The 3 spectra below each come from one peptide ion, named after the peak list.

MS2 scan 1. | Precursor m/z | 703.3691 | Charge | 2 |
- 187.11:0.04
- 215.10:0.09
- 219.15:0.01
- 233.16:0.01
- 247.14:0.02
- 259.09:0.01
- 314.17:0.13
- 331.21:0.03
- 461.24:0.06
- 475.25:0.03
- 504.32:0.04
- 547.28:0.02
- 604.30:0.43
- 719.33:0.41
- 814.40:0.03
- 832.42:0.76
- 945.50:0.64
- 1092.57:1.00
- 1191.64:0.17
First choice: DVVFLLDGSEGVR
ID confidence: near certain
Assignments: {"1092.57": "y10", "832.42": "y8", "945.50": "y9", "604.30": "y6", "719.33": "y7", "1191.64": "y11", "314.17": "b3", "215.10": "b2", "461.24": "b4", "187.11": "a2", "331.21": "y3", "814.40": "y8-18", "247.14": "internal VF", "547.28": "y5", "219.15": "internal VF-28"}

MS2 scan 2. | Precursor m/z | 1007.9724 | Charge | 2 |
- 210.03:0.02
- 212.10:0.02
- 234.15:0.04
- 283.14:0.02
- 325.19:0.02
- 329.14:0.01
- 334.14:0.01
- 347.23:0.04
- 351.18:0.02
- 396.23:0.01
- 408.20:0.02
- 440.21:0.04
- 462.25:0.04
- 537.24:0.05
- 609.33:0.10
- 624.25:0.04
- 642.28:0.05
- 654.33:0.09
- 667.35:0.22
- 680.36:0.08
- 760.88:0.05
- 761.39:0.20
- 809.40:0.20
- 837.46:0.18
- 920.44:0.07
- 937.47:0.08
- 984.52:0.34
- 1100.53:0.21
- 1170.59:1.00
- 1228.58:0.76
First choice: QTIDNSQGAYQEAFDISK
ID confidence: near certain
Assignments: {"1228.58": "y11", "1100.53": "y9", "809.40": "y7", "609.33": "y5", "937.47": "y8", "680.36": "y6", "920.44": "y8-17", "642.28": "b6-17", "440.21": "b4-18", "462.25": "y4", "234.15": "y2", "347.23": "y3", "212.10": "b2-18", "325.19": "b3-18", "334.14": "internal AFD", "329.14": "internal QEA"}

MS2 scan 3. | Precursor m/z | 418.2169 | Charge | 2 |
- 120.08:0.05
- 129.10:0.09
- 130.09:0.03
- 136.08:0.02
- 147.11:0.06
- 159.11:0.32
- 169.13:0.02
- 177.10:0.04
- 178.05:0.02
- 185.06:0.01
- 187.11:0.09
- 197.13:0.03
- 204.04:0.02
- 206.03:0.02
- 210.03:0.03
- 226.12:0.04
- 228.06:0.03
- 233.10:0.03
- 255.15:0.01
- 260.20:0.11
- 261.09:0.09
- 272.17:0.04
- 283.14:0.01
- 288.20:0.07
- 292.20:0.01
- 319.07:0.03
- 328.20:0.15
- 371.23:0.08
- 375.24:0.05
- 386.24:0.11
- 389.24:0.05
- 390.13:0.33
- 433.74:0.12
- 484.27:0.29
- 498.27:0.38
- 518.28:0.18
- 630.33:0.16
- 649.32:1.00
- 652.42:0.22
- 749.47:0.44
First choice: SVMEELK
ID confidence: very likely
Assignments: {"649.32": "y5", "390.13": "internal MEE", "159.11": "a2", "518.28": "y4", "260.20": "y2", "129.10": "y1-18", "187.11": "b2", "371.23": "y3-18", "147.11": "y1", "389.24": "y3", "130.09": "y1-17"}

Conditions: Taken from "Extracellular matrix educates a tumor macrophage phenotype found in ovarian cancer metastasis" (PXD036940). This one is from Homo sapiens. Decellularized tissue sections; ECM enriched, solubilized in 8 M urea, reduced, alkylated, Lys-C and trypsin digested; label-free nanoUPLC-MS/MS (Orbitrap), Mascot search. Protease for the digest: trypsin. Which instrument? Q Exactive.